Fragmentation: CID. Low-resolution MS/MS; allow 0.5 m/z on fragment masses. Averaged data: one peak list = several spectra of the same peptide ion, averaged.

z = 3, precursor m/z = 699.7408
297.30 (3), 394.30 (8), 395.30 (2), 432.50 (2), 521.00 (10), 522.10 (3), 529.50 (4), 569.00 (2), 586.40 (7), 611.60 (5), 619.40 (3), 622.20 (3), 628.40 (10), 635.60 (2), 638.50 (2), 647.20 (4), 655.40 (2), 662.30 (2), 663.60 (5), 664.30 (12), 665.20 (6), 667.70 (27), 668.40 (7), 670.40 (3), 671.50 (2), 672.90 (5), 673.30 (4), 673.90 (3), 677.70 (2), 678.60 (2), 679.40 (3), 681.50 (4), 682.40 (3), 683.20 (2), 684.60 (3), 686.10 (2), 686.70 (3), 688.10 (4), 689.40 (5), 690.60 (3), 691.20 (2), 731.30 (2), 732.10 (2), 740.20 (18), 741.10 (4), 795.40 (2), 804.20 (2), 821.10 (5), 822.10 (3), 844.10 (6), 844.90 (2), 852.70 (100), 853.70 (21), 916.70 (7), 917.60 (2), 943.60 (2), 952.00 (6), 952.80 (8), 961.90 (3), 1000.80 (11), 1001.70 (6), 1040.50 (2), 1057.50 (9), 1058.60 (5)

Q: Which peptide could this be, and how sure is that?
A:
- PPAKPQPPARPPPPVLPANR [0.99]

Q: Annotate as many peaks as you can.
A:
mz,ion
394.30,b4
395.30,b4 isotope
521.00,b10++
529.50,y10++
619.40,b6
667.70,y19+++
740.20,y14++
821.10,b16++
852.70,y16++
916.70,y17++
1000.80,y19++
1057.50,y10
1058.60,y10 isotope

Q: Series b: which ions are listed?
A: b4, b6, b10 and b16.

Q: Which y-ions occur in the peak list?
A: y10, y14, y16, y17 and y19.